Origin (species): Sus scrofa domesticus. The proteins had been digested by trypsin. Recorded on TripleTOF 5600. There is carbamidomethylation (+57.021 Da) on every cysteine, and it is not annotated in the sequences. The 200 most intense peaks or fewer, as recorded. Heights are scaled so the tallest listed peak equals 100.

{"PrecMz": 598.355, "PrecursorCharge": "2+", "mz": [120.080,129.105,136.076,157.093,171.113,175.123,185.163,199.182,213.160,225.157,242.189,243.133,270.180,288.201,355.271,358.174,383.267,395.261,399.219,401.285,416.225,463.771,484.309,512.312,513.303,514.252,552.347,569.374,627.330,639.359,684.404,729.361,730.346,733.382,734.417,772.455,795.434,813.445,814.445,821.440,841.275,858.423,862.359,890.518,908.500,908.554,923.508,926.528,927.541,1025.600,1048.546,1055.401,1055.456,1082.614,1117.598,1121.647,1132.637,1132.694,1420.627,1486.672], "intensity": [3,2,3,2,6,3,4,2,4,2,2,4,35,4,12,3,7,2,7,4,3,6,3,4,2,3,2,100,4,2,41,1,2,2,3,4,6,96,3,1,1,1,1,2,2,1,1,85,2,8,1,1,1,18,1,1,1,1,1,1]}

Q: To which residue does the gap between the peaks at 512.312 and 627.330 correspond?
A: Measured gap 115.018 versus residue mass 115.027: a match to aspartate (D).

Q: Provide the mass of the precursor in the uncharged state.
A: Applying (m/z − 1.00728) × 2 yields 1194.695 Da.

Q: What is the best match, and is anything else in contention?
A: LGVIEDPALIR [99%]

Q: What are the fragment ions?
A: 171.113 b2 | 185.163 int(VI-CO) | 213.160 int(VI) | 242.189 a3 | 243.133 int(IE) | 270.180 b3 | 288.201 y2 | 355.271 a4 | 383.267 b4 | 395.261 int(PALI) | 401.285 y3 | 463.771 y8^2+ | 484.309 a5 | 512.312 b5 | 513.303 y9^2+ | 552.347 y5-NH3 | 569.374 y5 | 627.330 b6 | 684.404 y6 | 795.434 b8 | 813.445 y7 | 814.445 y7 isotope | 908.500 b9 | 926.528 y8 | 1025.600 y9 | 1082.614 y10

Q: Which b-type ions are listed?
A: b2, b3, b4, b5, b6, b8 and b9.